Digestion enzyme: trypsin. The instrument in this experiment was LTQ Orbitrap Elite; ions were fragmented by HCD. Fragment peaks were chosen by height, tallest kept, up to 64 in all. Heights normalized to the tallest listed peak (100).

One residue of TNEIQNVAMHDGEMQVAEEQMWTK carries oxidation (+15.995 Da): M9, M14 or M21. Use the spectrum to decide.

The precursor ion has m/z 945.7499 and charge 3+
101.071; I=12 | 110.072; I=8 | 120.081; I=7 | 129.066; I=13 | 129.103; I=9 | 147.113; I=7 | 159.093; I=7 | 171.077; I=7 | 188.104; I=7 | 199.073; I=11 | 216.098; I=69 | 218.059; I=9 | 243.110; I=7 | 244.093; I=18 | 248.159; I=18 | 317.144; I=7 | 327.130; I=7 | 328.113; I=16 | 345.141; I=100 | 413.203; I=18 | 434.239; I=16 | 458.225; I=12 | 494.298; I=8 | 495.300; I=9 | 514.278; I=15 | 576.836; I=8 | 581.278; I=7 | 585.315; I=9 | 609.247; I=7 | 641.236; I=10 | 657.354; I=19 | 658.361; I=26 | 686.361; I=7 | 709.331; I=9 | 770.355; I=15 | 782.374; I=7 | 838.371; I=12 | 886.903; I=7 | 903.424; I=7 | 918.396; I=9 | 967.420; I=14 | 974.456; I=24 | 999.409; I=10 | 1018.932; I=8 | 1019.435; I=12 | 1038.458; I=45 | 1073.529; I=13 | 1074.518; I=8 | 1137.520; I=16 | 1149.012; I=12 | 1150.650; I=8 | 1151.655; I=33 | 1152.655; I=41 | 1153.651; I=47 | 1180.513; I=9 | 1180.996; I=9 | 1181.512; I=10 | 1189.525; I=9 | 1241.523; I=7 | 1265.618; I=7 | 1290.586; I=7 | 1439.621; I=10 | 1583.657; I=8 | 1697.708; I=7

There is a fit between y7 at 967.420, y8 at 1038.458 and y9 at 1137.520 and M21, and none between y7 at 967.420, y8 at 1038.458 and y9 at 1137.520 and M14. The site that agrees with y6 at 838.371, y7 at 967.420 and y8 at 1038.458 is M21 and not M9. The position is M21, as in TNEIQNVAMHDGEMQVAEEQM(+15.99)WTK.

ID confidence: 99%
Identified fragments: 101.071 Imm-Q | 110.072 Imm-H | 129.103 y1-H2O | 147.113 y1 | 159.093 Imm-W | 188.104 a2 | 199.073 b2-NH3 | 216.098 b2 | 243.110 int(QN) | 244.093 int(NE) | 248.159 y2 | 317.144 a3 | 327.130 b3-H2O | 328.113 b3-NH3 | 345.141 b3 | 434.239 y3 | 458.225 b4 | 581.278 y4 | 709.331 y5 | 782.374 b7-NH3 | 838.371 y6 | 903.424 y7-CH4SO | 967.420 y7 | 974.456 y8-CH4SO | 1018.932 y17++ | 1019.435 y17++ isotope | 1038.458 y8 | 1073.529 y9-CH4SO | 1137.520 y9 | 1180.513 y20-H2O++ | 1180.996 y20-NH3++ | 1189.525 y20++ | 1439.621 b13 | 1697.708 y14